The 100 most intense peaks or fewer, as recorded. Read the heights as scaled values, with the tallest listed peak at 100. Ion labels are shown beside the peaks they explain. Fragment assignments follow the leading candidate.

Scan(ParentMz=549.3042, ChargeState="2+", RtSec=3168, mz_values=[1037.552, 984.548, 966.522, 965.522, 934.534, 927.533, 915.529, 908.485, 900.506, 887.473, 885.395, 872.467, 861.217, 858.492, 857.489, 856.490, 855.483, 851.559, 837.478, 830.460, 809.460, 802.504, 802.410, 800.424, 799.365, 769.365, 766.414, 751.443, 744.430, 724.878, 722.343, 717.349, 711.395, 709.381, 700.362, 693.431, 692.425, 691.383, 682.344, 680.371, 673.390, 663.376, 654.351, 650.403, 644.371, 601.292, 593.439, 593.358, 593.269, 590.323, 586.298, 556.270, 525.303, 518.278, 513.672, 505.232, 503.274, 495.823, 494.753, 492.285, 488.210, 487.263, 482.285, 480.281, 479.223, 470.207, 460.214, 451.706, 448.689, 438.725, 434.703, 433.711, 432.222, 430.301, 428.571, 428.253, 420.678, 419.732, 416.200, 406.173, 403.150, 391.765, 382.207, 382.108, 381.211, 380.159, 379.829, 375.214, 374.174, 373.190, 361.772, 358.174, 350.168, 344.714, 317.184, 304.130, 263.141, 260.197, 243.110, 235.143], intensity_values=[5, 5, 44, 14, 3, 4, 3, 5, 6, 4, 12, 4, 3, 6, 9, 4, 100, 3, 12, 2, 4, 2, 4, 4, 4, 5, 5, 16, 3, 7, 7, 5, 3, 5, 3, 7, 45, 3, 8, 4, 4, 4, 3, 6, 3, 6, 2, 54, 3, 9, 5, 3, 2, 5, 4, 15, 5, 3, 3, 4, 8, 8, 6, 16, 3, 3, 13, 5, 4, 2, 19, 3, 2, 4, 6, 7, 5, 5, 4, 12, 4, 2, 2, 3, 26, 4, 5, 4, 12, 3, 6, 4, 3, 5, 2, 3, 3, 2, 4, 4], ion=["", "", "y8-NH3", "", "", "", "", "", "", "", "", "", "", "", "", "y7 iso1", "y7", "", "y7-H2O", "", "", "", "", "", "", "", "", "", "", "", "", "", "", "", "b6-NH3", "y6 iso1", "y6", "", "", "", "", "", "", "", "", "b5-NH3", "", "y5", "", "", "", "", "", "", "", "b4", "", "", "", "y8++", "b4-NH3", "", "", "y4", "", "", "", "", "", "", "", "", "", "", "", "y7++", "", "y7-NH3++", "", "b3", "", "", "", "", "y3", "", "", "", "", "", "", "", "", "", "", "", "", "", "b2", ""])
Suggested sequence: (+57.02)-GQYVLVSFK, probability 80%
Observed mass: 1096.594 Da

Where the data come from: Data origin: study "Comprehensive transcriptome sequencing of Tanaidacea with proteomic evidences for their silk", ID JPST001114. Organism of origin: Zeuxo ezoensis. Transcriptomes of 23 tanaidacean crustaceans were sequenced to find silk genes, and the silk of Zeuxo ezoensis was analysed by proteomics to confirm the silk proteins. The MS part consists of one blank and five silk protein samples. The sample was digested using trypsin. Which instrument? timsTOF Pro.